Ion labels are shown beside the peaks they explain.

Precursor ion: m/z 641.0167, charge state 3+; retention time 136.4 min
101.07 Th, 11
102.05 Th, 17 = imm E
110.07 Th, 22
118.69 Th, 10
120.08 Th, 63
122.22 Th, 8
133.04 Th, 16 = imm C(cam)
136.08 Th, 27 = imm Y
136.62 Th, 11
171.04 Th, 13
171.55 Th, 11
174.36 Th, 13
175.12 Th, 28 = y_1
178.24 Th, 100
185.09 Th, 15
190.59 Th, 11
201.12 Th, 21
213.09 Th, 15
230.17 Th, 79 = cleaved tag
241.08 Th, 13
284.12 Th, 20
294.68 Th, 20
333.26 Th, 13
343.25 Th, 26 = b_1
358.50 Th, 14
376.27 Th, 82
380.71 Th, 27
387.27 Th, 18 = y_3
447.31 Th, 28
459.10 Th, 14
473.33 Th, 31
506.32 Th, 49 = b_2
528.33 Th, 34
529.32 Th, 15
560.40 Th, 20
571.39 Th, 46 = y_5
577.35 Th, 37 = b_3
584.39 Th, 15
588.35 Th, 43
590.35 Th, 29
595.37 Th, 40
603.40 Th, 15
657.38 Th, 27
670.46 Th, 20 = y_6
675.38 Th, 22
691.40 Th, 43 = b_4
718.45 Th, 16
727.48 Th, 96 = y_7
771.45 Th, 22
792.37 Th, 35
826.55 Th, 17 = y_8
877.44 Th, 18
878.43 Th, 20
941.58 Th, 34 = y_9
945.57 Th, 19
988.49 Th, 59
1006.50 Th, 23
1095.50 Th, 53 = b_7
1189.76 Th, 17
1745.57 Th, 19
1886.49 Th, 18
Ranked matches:
- [+229.1629]-LYANC[+57.0215]EDVGVAILVR 99%
Monoisotopic mass: 1920.0342 Da | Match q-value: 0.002 | Protein: superoxide dismutase (CYGB, A0ABI7YZ98) | Stretches of unproven order: C5-E6, A11-I12, L13-V14

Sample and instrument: The sample was prepared from Felis catus. Sample details: material: kidney cortex. The digesting enzyme was trypsin. Instrument: Orbitrap Fusion Lumos.